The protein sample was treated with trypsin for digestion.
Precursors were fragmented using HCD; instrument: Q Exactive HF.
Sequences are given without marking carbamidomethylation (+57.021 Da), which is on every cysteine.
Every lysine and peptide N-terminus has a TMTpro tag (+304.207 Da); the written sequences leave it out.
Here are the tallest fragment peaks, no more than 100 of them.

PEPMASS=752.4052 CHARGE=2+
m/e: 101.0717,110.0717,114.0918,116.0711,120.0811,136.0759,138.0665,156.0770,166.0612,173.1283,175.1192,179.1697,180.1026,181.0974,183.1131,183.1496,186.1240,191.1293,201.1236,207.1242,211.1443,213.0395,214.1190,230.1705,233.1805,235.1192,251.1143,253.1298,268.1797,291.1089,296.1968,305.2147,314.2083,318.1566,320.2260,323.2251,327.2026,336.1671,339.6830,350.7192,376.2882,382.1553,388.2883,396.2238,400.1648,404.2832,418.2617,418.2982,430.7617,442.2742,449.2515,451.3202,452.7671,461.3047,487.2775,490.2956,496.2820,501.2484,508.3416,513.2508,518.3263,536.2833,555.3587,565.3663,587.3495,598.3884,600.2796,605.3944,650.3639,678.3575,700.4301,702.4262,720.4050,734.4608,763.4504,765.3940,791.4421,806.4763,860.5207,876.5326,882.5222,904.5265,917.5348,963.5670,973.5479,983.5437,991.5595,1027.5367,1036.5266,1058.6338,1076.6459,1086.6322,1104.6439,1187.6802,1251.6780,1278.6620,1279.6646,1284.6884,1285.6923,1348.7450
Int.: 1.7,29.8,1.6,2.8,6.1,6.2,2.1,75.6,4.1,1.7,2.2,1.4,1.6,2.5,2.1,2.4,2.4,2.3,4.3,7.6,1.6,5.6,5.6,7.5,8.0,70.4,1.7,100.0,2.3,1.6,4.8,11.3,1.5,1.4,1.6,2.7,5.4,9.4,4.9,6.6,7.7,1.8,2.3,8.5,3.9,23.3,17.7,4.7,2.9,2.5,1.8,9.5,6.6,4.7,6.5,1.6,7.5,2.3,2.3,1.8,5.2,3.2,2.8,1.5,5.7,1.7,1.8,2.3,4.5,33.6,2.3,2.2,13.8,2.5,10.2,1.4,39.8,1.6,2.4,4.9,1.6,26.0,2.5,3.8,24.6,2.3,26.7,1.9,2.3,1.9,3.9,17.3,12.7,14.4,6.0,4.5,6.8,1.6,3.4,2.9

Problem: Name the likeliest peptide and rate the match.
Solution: VGGCLLSLM(+15.99)PH
Certainty: 99%
Competing matches: none close

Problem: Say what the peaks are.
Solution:
* 110.07 = immonium H
* 138.07 = y1-H2O
* 156.08 = y1
* 173.13 = internal LS-CO
* 183.11 = internal LS-H2O
* 201.12 = internal LS
* 235.12 = y2-H2O
* 253.13 = y2
* 296.20 = internal LLS-H2O
* 305.21 = whole tag
* 314.21 = internal LLS
* 336.17 = y3-CH4SO
* 376.29 = a1
* 382.16 = y3-H2O
* 400.16 = y3
* 404.28 = b1
* 449.25 = y4-CH4SO
* 461.30 = b2
* 513.25 = y4
* 518.33 = b3
* 536.28 = y5-CH4SO
* 600.28 = y5
* 650.36 = a4
* 678.36 = b4
* 720.41 = prec-CH4SO++
* 763.45 = a5
* 791.44 = b5
* 876.53 = a6
* 904.53 = b6
* 963.57 = a7
* 973.55 = b7-H2O
* 991.56 = b7
* 1036.53 = y10-CH4SO
* 1076.65 = a8
* 1086.63 = b8-H2O
* 1104.64 = b8
* 1187.68 = b9-CH4SO
* 1251.68 = b9

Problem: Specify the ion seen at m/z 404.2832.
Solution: At m/z 404.2832: b1, corresponding to the first residue (V), charge 1+.

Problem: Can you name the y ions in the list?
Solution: y1, y2, y3, y4 and y5.

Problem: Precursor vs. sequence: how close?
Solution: The computed m/z is 752.4028; the error is therefore +3.2 ppm.

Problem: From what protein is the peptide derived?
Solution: Rho guanine nucleotide exchange factor 6 (ARHGEF6, Q15052), residues 316 to 326.